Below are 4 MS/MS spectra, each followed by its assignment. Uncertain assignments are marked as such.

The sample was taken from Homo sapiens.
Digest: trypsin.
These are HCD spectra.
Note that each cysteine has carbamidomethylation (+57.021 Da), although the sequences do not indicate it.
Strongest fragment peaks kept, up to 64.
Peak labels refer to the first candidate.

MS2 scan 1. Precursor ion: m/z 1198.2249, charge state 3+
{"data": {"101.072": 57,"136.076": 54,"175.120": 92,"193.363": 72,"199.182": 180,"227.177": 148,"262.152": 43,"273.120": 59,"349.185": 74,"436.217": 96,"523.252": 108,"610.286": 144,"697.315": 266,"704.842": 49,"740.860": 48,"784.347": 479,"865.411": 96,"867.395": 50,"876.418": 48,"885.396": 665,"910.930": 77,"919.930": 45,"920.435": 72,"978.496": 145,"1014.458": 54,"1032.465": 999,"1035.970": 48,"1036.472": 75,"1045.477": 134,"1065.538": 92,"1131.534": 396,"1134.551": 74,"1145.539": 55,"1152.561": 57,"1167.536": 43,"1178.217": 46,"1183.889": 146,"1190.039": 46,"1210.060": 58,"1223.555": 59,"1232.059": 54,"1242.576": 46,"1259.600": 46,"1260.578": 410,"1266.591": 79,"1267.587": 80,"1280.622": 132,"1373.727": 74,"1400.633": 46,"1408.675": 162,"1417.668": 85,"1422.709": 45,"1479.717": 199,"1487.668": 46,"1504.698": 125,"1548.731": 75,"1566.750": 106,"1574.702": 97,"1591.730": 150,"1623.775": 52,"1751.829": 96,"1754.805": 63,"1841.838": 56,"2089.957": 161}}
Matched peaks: 175.120 y1; 262.152 y2; 349.185 y3; 436.217 y4; 523.252 y5; 610.286 y6; 697.315 y7; 784.347 y8; 885.396 y9; 1032.465 y10; 1131.534 y11; 1260.578 y12; 1417.668 y13; 1504.698 y14; 1591.730 y15; 1754.805 y16; 1841.838 y17; 227.177 b2; 865.411 b8; 978.496 b9; 1065.538 b10; 1152.561 b11; 1280.622 b12; 1408.675 b13; 704.842 b13++; 1479.717 b14; 1566.750 b15; 1623.775 b16; 1751.829 b17; 876.418 b17++; 919.930 b18++; 1014.458 y10-H2O; 1242.576 y12-H2O; 1400.633 y13-NH3; 1487.668 y14-NH3; 1574.702 y15-NH3; 1134.551 b11-H2O; 1548.731 b15-H2O; 910.930 b18-H2O++; 1035.970 b20-H2O++; 1036.472 b20-NH3++; 199.182 a2; 273.120 internal-SGQ; 101.072 imm. Q; 136.076 imm. Y; 920.435 b18++ isotope
Call: LLEGEDAHLSSQQASGQSYSSR(cit)EVFTSSSSSSSR
Reliability: 99%
Chemical formula: C146H230N44O62
Calculated mass: 3591.6197 Da
Stretches of unproven order: E3-H8

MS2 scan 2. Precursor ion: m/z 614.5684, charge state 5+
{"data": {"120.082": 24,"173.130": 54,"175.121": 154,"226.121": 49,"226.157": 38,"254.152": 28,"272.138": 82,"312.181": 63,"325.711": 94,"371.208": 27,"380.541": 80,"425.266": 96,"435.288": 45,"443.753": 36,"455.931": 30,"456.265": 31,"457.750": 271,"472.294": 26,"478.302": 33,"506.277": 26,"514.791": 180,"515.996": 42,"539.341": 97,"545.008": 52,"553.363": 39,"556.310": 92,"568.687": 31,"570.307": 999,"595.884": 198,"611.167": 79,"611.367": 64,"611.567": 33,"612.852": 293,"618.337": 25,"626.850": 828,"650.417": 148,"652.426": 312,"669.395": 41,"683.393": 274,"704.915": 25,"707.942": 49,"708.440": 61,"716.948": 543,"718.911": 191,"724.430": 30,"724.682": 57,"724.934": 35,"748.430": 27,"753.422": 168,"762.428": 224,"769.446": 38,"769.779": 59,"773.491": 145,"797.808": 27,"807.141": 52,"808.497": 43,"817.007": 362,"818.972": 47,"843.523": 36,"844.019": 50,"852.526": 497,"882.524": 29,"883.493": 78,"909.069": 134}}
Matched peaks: 175.121 y1; 312.181 y2; 425.266 y3; 553.363 y4; 650.417 y5; 325.711 y5++; 539.341 y9++; 595.884 y10++; 652.426 y11++; 435.288 y11+++; 716.948 y12++; 478.302 y12+++; 773.491 y13++; 515.996 y13+++; 817.007 y14++; 545.008 y14+++; 852.526 y15++; 568.687 y15+++; 909.069 y16++; 272.138 b2; 457.750 b7++; 506.277 b8++; 570.307 b9++; 380.541 b9+++; 626.850 b10++; 683.393 b11++; 455.931 b11+++; 718.911 b12++; 762.428 b13++; 818.972 b14++; 883.493 b15++; 769.446 b20+++; 807.141 b21+++; 707.942 y12-H2O++; 708.440 y12-NH3++; 808.497 y14-NH3++; 843.523 y15-H2O++; 844.019 y15-NH3++; 618.337 b10-NH3++; 753.422 b13-H2O++; 611.167 prec-NH3^5; 226.121 internal-PQ; 226.157 internal-PK; 120.082 imm. F; 456.265 b11+++ isotope; 611.367 prec-NH3^5 isotope; 611.567 prec-NH3^5 2nd isotope; 769.779 b20+++ isotope
Call: RDERPLFPQILASIELLARSLPKIHR
Reliability: 99%
Chemical formula: C139H234N42O36
Calculated mass: 3067.7771 Da
Stretches of unproven order: R1-D2, E3-F7, A18-S20

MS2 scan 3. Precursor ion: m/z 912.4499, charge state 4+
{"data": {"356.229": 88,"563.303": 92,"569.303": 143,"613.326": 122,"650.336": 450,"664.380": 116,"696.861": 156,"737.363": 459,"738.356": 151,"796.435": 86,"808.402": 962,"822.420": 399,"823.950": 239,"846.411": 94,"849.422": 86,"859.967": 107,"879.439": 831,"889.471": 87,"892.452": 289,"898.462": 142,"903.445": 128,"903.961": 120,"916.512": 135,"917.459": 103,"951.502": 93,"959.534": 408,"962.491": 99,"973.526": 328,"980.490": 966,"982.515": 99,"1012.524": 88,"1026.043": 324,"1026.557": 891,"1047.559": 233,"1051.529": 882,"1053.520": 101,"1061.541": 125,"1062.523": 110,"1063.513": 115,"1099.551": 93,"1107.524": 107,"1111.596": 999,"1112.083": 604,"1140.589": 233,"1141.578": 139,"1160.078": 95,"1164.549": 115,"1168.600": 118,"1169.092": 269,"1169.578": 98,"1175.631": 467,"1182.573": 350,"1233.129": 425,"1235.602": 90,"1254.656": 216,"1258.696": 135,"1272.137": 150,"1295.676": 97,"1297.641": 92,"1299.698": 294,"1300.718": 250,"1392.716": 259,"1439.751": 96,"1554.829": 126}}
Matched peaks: 563.303 y5; 650.336 y6; 737.363 y7; 808.402 y8; 879.439 y9; 980.490 y10; 1051.529 y11; 1182.573 y12; 613.326 b5; 823.950 b13++; 973.526 b16++; 1111.596 b18++; 1168.600 b19++; 1233.129 b20++; 822.420 b20+++; 962.491 y10-H2O; 1164.549 y12-H2O; 1160.078 b19-NH3++; 1169.092 b19++ isotope
Call: EIVRDIKEKLCYVALDFENEMATAASSSSLEK
Reliability: 90%
Chemical formula: C157H256N40O55S2
Calculated mass: 3645.7906 Da
Stretches of unproven order: E1-D5, I6-V13, A14-D16, F17-E18, S28-K32

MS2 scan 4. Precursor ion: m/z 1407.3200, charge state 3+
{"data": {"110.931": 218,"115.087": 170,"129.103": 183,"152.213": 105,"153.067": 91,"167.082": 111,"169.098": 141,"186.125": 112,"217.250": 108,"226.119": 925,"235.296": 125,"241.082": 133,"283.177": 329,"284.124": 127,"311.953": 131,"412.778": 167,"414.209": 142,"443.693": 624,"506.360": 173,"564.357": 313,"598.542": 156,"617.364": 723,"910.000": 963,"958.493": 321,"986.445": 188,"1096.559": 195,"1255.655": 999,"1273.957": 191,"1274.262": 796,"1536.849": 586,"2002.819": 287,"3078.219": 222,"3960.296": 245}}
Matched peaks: 617.364 y5; 958.493 y8; 1255.655 y11; 1536.849 y14; 910.000 y17++; 283.177 internal-PGK; 284.124 internal-PEG
Call: SSPQPPEGLTEMEEEEEEEQDPGKPALPLSPEDLESLR as its M+1 isotope
Reliability: 40%
Runners-up: SSPQPPEGLTEMEEEEEEEQ(deam)DPGKPALPLSPEDLESLR (20%); other (40%)